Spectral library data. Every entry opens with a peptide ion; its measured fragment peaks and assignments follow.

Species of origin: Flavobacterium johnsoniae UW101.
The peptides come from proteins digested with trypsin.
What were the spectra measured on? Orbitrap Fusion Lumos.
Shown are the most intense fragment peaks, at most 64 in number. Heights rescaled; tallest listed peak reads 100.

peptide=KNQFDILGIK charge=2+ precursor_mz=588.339
129.101 Th, 100 "y1-H2O"
120.080 Th, 90 "immonium F"
136.075 Th, 84
299.138 Th, 81
219.148 Th, 71
736.358 Th, 61
147.112 Th, 50 "y1"
1047.578 Th, 36 "y9"
327.133 Th, 35
849.442 Th, 34
130.085 Th, 30 "y1-NH3"
430.301 Th, 26 "y4"
317.217 Th, 24 "y3"
110.070 Th, 24
557.369 Th, 23
247.143 Th, 21
275.170 Th, 19
805.477 Th, 19 "y7"
916.494 Th, 18
456.316 Th, 17
928.435 Th, 17
927.431 Th, 17
543.383 Th, 17 "y5"
404.212 Th, 16
1061.520 Th, 16
260.195 Th, 15 "y2"
926.432 Th, 14
175.118 Th, 14
814.351 Th, 13
746.378 Th, 13 "b6"
933.537 Th, 13 "y8"
226.117 Th, 13 "b2-NH3"
579.826 Th, 12 "prec-NH3++"
633.295 Th, 12 "b5"
747.406 Th, 12
863.439 Th, 11
862.436 Th, 10
386.202 Th, 10
183.148 Th, 10
813.349 Th, 9
861.435 Th, 9
505.203 Th, 9 "int(NQFD)"
173.127 Th, 8
399.223 Th, 8 "int(DILG)"
658.411 Th, 8 "y6"
243.107 Th, 8
181.096 Th, 8
875.494 Th, 8
243.144 Th, 7 "b2"
186.086 Th, 7
700.328 Th, 7
249.160 Th, 7
1058.544 Th, 6
487.217 Th, 6
234.143 Th, 6
171.112 Th, 6
341.180 Th, 6
616.269 Th, 6 "b5-NH3"
878.429 Th, 6
668.393 Th, 6
197.127 Th, 6
354.176 Th, 6 "b3-NH3"
272.196 Th, 5 "y5++"
172.070 Th, 5
Posterior probability: 0.99